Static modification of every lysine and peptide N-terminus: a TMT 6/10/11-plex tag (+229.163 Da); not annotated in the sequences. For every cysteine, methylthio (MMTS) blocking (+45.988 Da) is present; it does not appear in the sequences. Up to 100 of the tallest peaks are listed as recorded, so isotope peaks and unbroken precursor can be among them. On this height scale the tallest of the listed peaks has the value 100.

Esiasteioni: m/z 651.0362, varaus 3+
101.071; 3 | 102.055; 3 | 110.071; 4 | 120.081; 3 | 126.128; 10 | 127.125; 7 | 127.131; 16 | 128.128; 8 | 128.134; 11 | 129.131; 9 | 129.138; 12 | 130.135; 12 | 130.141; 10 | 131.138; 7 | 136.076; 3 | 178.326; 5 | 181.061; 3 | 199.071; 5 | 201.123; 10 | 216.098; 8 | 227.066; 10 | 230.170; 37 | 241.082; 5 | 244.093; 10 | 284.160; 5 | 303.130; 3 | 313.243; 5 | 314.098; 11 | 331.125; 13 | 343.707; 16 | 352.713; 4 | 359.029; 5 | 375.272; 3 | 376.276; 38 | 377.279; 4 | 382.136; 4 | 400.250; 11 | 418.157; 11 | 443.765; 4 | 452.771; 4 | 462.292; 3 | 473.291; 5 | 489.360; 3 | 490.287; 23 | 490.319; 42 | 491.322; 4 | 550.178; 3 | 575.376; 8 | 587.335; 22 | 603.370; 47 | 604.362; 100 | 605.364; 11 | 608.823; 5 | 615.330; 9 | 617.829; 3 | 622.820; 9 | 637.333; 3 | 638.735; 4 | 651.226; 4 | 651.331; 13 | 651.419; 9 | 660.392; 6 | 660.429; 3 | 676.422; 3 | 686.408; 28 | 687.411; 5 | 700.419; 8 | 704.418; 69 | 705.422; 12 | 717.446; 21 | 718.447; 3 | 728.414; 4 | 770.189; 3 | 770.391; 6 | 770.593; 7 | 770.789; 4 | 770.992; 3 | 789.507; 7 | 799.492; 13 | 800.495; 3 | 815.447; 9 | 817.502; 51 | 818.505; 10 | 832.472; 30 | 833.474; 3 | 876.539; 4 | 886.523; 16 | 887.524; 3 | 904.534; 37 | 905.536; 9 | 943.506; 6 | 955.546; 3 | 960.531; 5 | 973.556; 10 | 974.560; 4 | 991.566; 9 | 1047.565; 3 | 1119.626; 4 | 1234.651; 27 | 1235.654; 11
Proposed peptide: PYITLSSQDINNK
Reliability: high
Competing matches: n/a
Modifications: only the fixed ones; Molecular formula: C81[13C]8H145N19[15N]2O27; Calculated monoisotopic mass: 1950.0828 Da; Error: +2.0 ppm; Explained intensity: 81%; Cleavages seen: 11 of 12; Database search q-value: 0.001; Protein match: Alpha-actinin-3 (Actn3, O88990); Species: Mus musculus; Measured neutral mass: 1950.087 Da; Specificity: one end was not made by the enzyme
Identified fragments:
y1	376.276
y2	490.319
y3	604.362
y4	717.446
y5	832.472
y6	960.531
y7	1047.565
b2	490.287
b3	603.370
b4	704.418
b5	817.502
b6	904.534
b7	991.566
b8	1119.626
b9	1234.651
y2-NH3	473.291
y3-NH3	587.335
y4-NH3	700.419
y5-NH3	815.447
y6-NH3	943.506
b4-H2O	686.408
b5-H2O	799.492
b6-H2O	886.523
b7-H2O	973.556
a2	462.292
a3	575.376
a4	676.422
a5	789.507
a6	876.539
int(LS)	201.123
int(SQ)	216.098
int(QD)	244.093
int(SSQ)	303.130
int(SQD)	331.125
int(SSQD)	418.157
imm Q	101.071
imm Y	136.076
whole tag	230.170
reporter ion	126.128
reporter ion	127.125
reporter ion	127.131
reporter ion	128.128
reporter ion	128.134
reporter ion	129.131
reporter ion	129.138
reporter ion	130.135
reporter ion	130.141
reporter ion	131.138
y1 13C	377.279
y2 13C	491.322
y3 13C	605.364
b4-H2O 13C	687.411
b4 13C	705.422
y4 13C	718.447
b5-H2O 13C	800.495
b5 13C	818.505
y5 13C	833.474
b6-H2O 13C	887.524
b6 13C	905.536
b7-H2O 13C	974.560
b9 13C	1235.654

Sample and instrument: The sample derives from Mus musculus. The proteins had been digested by trypsin. Measurements were performed with Orbitrap Fusion Lumos as the instrument.